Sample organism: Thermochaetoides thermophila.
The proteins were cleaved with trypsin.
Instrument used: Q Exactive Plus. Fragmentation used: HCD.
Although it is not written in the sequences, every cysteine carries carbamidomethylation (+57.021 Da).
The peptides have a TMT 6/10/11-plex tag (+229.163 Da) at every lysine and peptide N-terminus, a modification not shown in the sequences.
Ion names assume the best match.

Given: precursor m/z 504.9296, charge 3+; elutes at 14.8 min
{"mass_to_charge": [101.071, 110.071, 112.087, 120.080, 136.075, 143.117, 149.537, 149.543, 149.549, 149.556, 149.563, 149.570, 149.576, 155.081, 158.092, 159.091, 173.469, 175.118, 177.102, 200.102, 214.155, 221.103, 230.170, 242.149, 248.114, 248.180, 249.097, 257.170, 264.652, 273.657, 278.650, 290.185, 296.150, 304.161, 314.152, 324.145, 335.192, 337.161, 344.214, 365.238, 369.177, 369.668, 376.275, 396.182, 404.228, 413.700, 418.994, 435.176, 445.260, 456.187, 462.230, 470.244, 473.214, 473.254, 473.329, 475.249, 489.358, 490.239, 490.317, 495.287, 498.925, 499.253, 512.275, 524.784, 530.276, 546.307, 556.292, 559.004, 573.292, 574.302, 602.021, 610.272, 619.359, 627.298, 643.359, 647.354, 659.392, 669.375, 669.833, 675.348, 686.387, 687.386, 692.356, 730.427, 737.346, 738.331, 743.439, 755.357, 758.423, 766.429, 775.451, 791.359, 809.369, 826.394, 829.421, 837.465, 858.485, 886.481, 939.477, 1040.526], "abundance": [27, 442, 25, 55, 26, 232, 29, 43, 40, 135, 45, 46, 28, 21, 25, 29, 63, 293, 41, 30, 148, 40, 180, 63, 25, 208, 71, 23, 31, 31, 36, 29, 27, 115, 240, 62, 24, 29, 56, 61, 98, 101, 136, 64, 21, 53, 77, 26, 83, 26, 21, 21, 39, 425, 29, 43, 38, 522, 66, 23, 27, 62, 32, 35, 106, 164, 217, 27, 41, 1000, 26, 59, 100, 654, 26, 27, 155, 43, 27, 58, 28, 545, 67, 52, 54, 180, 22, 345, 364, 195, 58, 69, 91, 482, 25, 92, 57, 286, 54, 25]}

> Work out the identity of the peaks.
175.118 = y1 +R, 304.161 = y2 +E, 490.239 = y3 +W, 627.298 = y4 +H, 314.152 = y4^2, 755.357 = y5 +Q, 826.394 = y6 +A, 413.700 = y6^2, 939.477 = y7 +L, 470.244 = y7^2, 1040.526 = y8 +T, 344.214 = b2 +GG, 473.254 = b3 +E, 574.302 = b4 +T, 687.386 = b5 +L, 758.423 = b6 +A, 886.481 = b7 +Q, 512.275 = b8^2 +H, 669.833 = b10^2 +WE, 158.092 = y1-17, 473.214 = y3-17, 610.272 = y4-17, 737.346 = y5-18, 738.331 = y5-17, 369.177 = y5-18^2, 369.668 = y5-17^2, 809.369 = y6-17, 556.292 = b4-18, 669.375 = b5-18, 445.260 = a3, 546.307 = a4, 659.392 = a5, 730.427 = a6, 858.485 = a7, 498.925 = parent-18^3, 499.253 = parent-17^3, 200.102 = AQ internal, 296.150 = HW-28 internal, 324.145 = HW internal, 337.161 = AQH internal, 101.071 = immonium Q, 110.071 = immonium H, 112.087 = immonium R-17, 159.091 = immonium W, 230.170 = tag ion

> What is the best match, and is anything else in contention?
GGETLAQHWER - 0.99